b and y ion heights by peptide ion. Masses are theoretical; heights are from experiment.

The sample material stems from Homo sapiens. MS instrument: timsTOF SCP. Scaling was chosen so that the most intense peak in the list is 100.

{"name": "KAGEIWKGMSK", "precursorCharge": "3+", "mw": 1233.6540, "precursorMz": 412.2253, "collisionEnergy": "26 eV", "peaks": [[234.1448, 52, "y2"], [365.1853, 32, "y3"], [368.6942, 71, "y6++"], [386.2034, 64, "b4"], [407.2345, 72, "b7++"], [422.2068, 80, "y4"], [425.2362, 57, "y7++"], [489.7575, 70, "y8++"], [499.2875, 58, "b5"], [518.2682, 88, "y9++"], [544.7815, 56, "b10++"], [550.3018, 100, "y5"], [553.7868, 82, "y10++"], [685.3668, 42, "b6"], [736.3810, 67, "y6"], [849.4651, 53, "y7"], [1001.5237, 21, "b9"], [1035.5292, 38, "y9"]]}

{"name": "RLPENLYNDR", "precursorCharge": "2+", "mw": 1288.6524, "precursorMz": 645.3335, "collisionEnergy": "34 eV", "peaks": [[270.1924, 61, "b2"], [496.2878, 65, "b4"], [680.3362, 47, "y5"], [723.4148, 62, "b6"], [886.4781, 100, "b7"], [1000.5211, 93, "b8"], [1020.4745, 29, "y8"], [1115.5480, 42, "b9"], [1133.5586, 54, "y9"]]}

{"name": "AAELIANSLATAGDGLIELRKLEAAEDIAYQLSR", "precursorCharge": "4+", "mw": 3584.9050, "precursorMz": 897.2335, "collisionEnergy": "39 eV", "peaks": [[262.1510, 66, "y2"], [272.1241, 54, "b3"], [375.2350, 83, "y3"], [385.2082, 76, "b4"], [498.2922, 100, "b5"], [569.3293, 73, "b6"], [666.3569, 44, "y5"], [770.4043, 40, "b8"], [803.9254, 87, "y14++"], [850.4781, 49, "y7"], [954.5255, 68, "b10"], [965.5051, 53, "y8"], [1003.0393, 72, "y17++"], [1094.5476, 49, "y9"], [1352.2192, 44, "y25++"]]}

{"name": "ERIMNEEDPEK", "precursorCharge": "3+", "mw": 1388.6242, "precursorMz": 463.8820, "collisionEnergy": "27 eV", "peaks": [[276.1554, 21, "y2"], [286.1510, 47, "b2"], [373.2082, 100, "y3"], [387.1842, 26, "b6++"], [399.2350, 25, "b3"], [488.2351, 67, "y4"], [496.2055, 14, "y8++"], [509.2189, 14, "b8++"], [530.2755, 29, "b4"], [557.7453, 29, "b9++"], [617.2777, 35, "y5"], [644.3185, 40, "b5"], [746.3203, 36, "y6"], [773.3610, 46, "b6"], [860.3632, 18, "y7"], [902.4036, 11, "b7"], [1017.4306, 13, "b8"]]}

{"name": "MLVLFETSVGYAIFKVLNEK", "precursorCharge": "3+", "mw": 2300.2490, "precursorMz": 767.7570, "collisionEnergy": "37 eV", "peaks": [[245.1318, 30, "b2"], [344.2002, 53, "b3"], [390.1983, 69, "y3"], [457.2843, 43, "b4"], [503.2824, 34, "y4"], [602.3508, 56, "y5"], [604.3527, 32, "b5"], [690.8979, 68, "y12++"], [730.4457, 33, "y6"], [733.3953, 34, "b6"], [734.4139, 52, "y13++"], [784.9377, 45, "y14++"], [849.4590, 60, "y15++"], [850.4600, 85, "b15++"], [877.5142, 34, "y7"], [922.9933, 60, "y16++"], [979.5353, 100, "y17++"], [1029.0695, 48, "y18++"], [1061.6354, 38, "y9"], [1077.5649, 59, "b10"]]}